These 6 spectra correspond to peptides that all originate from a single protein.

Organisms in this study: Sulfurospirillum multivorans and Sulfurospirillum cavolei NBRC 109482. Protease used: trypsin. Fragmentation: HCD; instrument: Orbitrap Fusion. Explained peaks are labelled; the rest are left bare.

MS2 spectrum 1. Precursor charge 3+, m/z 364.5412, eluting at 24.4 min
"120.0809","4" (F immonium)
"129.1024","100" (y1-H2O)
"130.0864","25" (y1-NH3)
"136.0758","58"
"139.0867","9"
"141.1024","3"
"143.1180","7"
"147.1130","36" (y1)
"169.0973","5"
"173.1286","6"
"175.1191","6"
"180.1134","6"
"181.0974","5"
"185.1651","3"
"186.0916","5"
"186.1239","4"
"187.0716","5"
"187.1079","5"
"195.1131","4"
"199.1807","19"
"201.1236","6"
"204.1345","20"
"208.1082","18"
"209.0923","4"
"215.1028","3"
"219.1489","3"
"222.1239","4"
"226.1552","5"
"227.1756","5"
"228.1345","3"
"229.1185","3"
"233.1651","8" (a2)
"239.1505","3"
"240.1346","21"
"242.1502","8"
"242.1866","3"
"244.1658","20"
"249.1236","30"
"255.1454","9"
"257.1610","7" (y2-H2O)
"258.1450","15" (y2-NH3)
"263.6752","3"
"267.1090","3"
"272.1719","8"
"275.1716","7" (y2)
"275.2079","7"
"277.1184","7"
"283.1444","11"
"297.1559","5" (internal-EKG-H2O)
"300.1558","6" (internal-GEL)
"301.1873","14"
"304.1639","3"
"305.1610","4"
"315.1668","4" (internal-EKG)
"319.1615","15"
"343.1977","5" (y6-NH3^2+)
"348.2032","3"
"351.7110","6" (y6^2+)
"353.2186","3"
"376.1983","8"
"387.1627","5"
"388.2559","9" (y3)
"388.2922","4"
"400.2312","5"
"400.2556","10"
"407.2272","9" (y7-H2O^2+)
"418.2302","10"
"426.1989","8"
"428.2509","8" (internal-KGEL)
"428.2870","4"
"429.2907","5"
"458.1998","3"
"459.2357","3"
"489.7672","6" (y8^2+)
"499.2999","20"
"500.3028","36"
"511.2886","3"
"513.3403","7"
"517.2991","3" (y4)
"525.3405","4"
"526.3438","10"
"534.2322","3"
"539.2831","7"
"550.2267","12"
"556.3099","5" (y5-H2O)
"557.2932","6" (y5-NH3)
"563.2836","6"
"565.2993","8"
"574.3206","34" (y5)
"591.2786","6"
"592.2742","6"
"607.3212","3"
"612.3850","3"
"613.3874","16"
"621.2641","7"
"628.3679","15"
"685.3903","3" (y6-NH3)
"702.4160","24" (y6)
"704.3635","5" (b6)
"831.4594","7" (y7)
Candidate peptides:
1. IFEKGELQK (99%)

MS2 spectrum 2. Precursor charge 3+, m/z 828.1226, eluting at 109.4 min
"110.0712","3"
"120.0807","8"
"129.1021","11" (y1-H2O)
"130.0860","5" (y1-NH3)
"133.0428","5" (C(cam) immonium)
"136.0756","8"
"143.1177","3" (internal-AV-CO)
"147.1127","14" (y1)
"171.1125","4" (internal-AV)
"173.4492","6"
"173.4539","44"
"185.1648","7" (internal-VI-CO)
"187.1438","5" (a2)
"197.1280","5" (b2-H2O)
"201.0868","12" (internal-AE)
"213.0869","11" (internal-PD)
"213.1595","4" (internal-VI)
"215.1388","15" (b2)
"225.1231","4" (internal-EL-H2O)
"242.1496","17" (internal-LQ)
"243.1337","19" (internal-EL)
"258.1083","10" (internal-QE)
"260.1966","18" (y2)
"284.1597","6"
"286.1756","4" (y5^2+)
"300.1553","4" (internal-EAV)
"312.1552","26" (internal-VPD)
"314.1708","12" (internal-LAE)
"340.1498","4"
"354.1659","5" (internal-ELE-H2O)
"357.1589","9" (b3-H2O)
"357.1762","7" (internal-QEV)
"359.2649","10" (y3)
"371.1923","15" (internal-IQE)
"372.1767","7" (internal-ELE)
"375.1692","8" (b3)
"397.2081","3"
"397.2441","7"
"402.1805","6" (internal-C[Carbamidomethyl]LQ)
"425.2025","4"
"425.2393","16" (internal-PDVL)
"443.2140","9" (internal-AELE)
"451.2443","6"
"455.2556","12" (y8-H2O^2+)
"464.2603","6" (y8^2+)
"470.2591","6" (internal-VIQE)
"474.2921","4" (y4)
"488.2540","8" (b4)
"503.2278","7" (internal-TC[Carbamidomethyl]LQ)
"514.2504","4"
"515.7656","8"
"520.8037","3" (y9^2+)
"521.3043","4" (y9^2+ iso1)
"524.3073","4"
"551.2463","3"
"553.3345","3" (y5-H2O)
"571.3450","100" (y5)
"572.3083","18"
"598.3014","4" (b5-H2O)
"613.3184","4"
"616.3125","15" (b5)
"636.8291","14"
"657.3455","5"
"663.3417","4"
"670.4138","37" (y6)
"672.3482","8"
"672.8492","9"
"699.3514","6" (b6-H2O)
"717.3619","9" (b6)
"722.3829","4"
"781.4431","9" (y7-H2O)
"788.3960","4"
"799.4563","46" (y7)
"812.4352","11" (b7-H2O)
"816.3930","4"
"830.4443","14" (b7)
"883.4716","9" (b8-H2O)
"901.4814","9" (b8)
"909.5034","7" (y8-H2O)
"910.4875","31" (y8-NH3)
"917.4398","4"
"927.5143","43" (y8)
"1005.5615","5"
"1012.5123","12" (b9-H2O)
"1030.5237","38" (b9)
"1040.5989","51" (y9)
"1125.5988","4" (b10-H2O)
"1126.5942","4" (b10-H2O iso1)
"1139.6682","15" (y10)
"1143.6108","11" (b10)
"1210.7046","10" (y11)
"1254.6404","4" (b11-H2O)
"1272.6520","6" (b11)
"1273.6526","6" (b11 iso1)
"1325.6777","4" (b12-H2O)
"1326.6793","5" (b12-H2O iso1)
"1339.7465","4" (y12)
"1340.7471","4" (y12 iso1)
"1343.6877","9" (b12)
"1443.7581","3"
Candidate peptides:
1. LTC[Carbamidomethyl]LQTLAELEAVIQEVPDVLK (99%)

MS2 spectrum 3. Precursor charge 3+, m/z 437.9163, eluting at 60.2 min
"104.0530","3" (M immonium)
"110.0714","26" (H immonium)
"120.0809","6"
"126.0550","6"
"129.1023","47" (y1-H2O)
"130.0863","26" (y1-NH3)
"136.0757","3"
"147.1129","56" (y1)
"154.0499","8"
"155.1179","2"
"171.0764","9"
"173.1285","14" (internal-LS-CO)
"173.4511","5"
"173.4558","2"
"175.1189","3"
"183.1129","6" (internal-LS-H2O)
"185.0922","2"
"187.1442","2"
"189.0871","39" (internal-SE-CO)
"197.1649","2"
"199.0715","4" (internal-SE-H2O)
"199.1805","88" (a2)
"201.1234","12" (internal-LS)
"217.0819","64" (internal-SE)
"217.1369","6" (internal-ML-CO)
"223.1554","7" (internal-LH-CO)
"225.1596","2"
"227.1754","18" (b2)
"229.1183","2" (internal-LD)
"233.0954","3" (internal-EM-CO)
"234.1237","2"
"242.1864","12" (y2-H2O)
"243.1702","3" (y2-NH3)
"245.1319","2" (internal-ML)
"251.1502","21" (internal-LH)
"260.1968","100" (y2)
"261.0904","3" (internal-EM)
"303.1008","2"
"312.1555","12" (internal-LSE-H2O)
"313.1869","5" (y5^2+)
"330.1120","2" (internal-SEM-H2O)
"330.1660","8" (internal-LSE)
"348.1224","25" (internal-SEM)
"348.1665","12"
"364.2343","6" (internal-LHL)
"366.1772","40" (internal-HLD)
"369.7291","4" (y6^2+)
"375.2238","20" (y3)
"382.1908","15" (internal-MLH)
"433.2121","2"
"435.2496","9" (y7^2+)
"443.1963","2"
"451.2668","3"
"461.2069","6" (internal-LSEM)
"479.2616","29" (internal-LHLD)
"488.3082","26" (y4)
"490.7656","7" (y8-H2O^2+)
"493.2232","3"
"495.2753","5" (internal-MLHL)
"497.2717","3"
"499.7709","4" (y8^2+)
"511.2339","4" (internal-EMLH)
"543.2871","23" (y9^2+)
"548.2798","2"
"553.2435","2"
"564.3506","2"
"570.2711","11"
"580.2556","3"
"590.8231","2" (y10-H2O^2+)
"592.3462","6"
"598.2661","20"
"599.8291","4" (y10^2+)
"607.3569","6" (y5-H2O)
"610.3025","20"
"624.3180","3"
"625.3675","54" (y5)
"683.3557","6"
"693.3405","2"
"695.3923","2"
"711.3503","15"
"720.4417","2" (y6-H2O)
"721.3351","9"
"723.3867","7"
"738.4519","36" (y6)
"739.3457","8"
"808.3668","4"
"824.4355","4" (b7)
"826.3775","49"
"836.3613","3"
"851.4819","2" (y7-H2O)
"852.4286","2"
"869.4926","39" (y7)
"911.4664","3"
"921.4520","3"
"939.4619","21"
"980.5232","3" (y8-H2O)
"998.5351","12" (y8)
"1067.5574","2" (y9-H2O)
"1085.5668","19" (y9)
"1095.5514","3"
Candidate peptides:
1. ILSEMLHLDLK (99%)

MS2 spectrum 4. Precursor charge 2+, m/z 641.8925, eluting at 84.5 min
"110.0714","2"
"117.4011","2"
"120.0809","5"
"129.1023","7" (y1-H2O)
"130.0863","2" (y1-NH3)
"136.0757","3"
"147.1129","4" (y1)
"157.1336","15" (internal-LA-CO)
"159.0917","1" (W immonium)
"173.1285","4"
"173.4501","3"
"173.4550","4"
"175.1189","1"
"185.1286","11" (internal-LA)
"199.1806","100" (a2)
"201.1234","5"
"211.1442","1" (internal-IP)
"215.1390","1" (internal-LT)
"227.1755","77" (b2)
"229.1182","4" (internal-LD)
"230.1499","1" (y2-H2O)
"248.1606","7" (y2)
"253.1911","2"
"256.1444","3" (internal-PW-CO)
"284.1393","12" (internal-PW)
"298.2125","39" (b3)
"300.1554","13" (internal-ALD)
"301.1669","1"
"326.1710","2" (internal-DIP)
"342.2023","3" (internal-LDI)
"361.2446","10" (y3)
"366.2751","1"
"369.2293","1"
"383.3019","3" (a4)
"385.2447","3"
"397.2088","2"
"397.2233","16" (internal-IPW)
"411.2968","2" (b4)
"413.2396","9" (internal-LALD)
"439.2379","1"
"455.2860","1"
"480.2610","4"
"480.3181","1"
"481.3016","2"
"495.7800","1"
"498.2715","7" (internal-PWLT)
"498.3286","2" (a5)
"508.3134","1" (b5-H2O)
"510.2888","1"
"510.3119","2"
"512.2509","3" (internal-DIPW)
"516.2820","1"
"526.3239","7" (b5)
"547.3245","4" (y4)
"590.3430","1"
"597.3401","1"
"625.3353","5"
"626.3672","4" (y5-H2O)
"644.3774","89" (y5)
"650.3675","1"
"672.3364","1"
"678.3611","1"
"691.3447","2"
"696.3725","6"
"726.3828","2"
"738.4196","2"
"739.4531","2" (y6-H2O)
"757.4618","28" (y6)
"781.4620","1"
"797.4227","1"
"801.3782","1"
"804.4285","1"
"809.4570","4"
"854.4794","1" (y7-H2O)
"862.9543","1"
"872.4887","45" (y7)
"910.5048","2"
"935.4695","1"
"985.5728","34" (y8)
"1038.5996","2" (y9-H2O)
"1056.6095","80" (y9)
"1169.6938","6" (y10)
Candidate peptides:
1. LLALDIPWLTK (99%)
Apparently also in the isolation window: SIALHFHALMIAEGVGMK, charge 3, m/z 642.34; its peaks: b2 201.1234, b4 385.2447, y7 691.3447, y8 804.4285, y9 935.4695

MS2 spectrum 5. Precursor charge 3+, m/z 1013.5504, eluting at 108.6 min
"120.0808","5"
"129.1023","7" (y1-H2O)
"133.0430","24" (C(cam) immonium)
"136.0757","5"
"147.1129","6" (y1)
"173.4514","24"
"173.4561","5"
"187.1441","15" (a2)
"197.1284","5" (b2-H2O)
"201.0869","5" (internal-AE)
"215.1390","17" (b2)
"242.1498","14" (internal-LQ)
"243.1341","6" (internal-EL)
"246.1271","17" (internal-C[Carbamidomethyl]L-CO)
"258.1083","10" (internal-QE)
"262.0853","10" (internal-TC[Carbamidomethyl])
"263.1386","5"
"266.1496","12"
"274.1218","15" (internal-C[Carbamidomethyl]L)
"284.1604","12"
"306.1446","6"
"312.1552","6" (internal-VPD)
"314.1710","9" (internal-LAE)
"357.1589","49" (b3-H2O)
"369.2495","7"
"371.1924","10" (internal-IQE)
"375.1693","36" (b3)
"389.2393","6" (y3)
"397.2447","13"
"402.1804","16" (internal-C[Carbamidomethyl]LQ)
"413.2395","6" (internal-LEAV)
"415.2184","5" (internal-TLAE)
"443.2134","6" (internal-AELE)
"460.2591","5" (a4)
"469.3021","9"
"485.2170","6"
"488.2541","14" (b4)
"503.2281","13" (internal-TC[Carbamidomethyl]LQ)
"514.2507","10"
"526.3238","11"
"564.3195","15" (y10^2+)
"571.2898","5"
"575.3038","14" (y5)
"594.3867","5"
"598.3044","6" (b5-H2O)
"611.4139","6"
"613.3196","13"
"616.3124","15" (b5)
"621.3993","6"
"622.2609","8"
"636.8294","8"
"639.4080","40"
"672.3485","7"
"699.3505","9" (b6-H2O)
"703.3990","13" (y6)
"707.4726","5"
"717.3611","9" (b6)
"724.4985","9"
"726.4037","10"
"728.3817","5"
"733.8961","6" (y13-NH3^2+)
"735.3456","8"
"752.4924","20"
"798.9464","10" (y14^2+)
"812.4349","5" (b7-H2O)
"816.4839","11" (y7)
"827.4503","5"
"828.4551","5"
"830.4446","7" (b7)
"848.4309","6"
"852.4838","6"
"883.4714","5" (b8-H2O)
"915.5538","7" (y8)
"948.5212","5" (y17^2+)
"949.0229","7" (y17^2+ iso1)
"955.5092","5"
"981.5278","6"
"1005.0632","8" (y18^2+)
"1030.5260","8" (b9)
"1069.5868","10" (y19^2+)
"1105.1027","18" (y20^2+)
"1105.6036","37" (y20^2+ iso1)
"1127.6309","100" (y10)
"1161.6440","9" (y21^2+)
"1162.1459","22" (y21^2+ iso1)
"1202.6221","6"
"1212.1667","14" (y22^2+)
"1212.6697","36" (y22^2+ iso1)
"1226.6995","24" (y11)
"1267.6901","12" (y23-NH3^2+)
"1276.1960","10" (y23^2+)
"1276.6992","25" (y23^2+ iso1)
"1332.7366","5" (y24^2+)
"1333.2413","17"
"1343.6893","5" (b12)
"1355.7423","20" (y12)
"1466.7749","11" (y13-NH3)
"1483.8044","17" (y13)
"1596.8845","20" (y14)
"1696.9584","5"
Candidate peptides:
1. LTC[Carbamidomethyl]LQTLAELEAVIQEVPDVLKGELEK (99%)

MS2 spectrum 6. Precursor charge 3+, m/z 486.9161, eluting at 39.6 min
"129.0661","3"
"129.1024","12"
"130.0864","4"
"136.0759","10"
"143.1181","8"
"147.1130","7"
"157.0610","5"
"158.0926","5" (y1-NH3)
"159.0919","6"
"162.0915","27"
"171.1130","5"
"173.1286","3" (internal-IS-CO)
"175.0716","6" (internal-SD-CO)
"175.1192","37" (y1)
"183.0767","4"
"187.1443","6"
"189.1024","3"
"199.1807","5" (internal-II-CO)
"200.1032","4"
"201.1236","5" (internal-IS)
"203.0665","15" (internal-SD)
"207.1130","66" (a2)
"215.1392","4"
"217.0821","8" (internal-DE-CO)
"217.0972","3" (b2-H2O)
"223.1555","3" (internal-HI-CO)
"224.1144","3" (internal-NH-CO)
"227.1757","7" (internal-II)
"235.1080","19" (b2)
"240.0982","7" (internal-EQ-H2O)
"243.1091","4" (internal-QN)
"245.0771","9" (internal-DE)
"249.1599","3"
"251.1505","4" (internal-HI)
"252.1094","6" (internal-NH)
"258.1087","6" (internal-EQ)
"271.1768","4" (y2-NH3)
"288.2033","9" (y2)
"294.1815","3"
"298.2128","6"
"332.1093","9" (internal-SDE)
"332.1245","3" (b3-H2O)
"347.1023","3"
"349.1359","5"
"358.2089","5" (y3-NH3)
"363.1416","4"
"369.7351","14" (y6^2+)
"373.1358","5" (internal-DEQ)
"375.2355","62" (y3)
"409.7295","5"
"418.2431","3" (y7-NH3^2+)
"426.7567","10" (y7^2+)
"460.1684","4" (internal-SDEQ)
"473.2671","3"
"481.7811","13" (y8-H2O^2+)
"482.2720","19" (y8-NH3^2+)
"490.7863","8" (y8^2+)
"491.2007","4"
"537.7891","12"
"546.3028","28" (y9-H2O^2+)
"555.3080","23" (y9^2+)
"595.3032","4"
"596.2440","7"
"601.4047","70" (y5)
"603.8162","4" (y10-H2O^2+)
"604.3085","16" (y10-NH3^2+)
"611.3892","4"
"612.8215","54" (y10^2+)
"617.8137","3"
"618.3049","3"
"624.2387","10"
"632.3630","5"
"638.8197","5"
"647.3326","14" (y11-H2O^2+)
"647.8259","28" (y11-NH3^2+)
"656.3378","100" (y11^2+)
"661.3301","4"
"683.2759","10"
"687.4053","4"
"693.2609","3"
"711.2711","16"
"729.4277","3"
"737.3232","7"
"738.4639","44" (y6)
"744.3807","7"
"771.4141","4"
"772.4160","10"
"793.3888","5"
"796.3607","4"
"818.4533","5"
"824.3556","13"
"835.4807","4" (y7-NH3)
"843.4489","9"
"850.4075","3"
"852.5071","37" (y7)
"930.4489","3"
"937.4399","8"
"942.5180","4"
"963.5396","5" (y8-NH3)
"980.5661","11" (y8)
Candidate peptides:
1. FSDEQNHIISLR (99%)

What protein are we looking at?
ATP phosphoribosyltransferase regulatory subunit (SMUL_2664, A0AA86E0M3, Sulfurospirillum multivorans).

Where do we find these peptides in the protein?
FSDEQNHIISLR (62-73), ILSEMLHLDLK (154-164), IFEKGELQK (165-173), LLALDIPWLTK (174-184), LTCLQTLAELEAVIQEVPDVLK (185-206), LTCLQTLAELEAVIQEVPDVLKGELEK (185-211).

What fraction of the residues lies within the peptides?
Of the 284 residues in the protein, the peptides cover 70, or 25%.